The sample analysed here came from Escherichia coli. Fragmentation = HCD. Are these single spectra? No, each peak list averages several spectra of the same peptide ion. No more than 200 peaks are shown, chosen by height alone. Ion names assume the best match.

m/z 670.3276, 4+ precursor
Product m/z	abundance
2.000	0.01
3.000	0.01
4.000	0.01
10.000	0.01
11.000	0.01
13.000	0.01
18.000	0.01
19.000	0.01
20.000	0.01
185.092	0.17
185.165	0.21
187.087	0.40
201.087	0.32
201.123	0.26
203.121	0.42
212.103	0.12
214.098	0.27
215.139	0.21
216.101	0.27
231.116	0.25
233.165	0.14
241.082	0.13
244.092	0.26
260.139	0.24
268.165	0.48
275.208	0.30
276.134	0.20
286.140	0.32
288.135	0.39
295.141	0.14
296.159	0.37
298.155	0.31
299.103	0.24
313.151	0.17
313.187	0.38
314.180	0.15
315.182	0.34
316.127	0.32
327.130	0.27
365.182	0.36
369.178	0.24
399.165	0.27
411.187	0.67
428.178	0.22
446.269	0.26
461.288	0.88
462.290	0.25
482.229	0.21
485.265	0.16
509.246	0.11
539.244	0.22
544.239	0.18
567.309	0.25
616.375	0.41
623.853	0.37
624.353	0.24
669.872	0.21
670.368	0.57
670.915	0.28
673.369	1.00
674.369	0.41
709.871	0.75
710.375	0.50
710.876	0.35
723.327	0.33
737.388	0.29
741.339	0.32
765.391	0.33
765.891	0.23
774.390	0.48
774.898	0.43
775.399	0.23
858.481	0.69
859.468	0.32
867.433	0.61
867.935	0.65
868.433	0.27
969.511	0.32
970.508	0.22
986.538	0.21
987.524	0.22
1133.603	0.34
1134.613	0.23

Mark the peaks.
673.369: y5+
461.288: y3+
709.871: y12++
858.481: y7+
411.187: b4-H2O+
867.935: y14++ M+1
867.433: y14++
710.375: y12++ M+1
774.390: y13++
774.898: y13++ M+1
674.369: y5+ M+1
288.135: internal TW
296.159: b3-H2O+
623.853: y10++
710.876: y12++ M+2
1133.603: y9+
315.182: internal WK
765.391: y13-H2O++
969.511: y8-NH3+
741.339: b8-H2O+
286.140: internal GDL
316.127: internal WE
201.087: b2+
275.208: y2+
399.165: internal PDW
868.433: y14++ M+2
244.092: internal DAG
462.290: y3+ M+1
567.309: y9++
260.139: internal TW-CO
624.353: y10++ M+1
775.399: y13++ M+2
1134.613: y9+ M+1
765.891: y13-H2O++ M+1
970.508: y8-NH3+ M+1
539.244: b6-H2O+
987.524: y8+ M+1
482.229: b5-H2O+
986.538: y8+
276.134: internal FQ
485.265: y8-NH3++
314.180: internal QGK

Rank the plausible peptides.
EAIDAGTTWWEGDLFQGKPDWKK (confidence 0.99)

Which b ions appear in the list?
b2.

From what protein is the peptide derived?
Acyl-coenzyme A dehydrogenase (fadE, Q47146), residues 89 to 111.

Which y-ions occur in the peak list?
y2, y3, y5, y7, y8, y9, y10, y12, y13 and y14.